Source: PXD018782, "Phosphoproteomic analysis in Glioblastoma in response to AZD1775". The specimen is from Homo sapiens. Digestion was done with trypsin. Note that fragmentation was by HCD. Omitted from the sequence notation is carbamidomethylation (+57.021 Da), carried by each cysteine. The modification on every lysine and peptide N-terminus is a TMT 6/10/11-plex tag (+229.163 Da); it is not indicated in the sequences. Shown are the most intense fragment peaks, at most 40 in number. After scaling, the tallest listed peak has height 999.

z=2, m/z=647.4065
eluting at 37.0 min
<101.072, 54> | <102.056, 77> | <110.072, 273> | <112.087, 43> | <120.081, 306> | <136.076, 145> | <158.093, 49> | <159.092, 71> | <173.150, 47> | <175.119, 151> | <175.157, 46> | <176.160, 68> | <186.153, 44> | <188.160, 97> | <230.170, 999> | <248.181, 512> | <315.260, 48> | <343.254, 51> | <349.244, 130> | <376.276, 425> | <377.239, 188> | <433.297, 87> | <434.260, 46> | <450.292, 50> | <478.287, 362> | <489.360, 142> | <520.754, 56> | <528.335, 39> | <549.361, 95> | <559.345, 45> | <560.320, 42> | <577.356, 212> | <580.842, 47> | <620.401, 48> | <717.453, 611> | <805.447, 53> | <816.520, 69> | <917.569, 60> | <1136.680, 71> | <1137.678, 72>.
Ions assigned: y_1 376.276; y_2 489.360; y_3 620.401; y_4 717.453; y_5 816.520; y_6 917.569; b_1 377.239; b_2 478.287; b_3 577.356; b_5 805.447; b_3-H2O 559.345; a_1 349.244; a_2 450.292; a_3 549.361; imm F 120.081; whole tag 230.170
ID: FTVPMLK
Chance of being right: 99%
Mods: only the fixed ones | Molecular formula: C56[13C]8H106N10[15N]2O13S | Share of listed intensity explained: 63% | Bond coverage: 6 of 6 | Taxon: Homo sapiens | Measured neutral mass: 1292.798 Da | Order taken from the database: none